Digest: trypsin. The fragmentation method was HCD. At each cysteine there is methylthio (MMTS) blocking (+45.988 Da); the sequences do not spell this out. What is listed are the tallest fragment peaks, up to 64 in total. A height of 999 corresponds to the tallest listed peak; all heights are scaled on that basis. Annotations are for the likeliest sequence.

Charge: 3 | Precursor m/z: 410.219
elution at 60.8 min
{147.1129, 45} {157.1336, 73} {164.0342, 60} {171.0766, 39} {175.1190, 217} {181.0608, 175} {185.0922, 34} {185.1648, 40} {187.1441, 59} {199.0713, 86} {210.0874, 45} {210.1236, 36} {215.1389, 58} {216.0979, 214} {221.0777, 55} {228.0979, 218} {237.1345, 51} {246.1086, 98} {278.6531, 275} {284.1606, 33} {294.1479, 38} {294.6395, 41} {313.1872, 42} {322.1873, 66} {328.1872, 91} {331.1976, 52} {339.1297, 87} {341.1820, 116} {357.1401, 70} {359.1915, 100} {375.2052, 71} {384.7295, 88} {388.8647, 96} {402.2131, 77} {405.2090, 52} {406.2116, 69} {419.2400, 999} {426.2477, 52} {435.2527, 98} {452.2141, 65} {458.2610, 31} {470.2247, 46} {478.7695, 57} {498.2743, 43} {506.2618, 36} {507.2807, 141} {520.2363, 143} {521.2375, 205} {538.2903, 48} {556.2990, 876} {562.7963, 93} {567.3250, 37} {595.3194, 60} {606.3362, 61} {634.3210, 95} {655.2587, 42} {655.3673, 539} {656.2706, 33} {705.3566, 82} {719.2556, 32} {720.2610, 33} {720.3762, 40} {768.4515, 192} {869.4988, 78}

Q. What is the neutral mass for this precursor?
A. 1227.635 Da [(m/z − 1.00728) × 3].

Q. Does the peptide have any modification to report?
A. Negative.

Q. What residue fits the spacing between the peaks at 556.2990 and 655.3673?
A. The gap comes to 99.0683. The residue that fits is valine (V), residue mass 99.0684.

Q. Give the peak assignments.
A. y1 175.1190 | TL-CO internal 187.1441 | b2-NH3 199.0713 | y3 2+ 210.1236 | TL internal 215.1389 | b2 216.0979 | GST-H2O internal 228.0979 | VH internal 237.1345 | GST internal 246.1086 | y4 2+ 278.6531 | y2 322.1873 | y5 2+ 328.1872 | GSTL internal 359.1915 | y6 2+ 384.7295 | y3-NH3 402.2131 | y3 419.2400 | y7-H2O 2+ 426.2477 | y7 2+ 435.2527 | y8 2+ 478.7695 | y9-H2O 2+ 498.2743 | y9 2+ 507.2807 | y4-H2O 538.2903 | y4 556.2990 | y10-NH3 2+ 562.7963 | y5 655.3673 | y6 768.4515 | y7 869.4988

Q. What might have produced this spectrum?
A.
- SQGSTLVHPFR (99%)

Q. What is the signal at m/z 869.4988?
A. Peak m/z 869.4988 -> y7: the last 7 residues (TLVHPFR), charge 1+.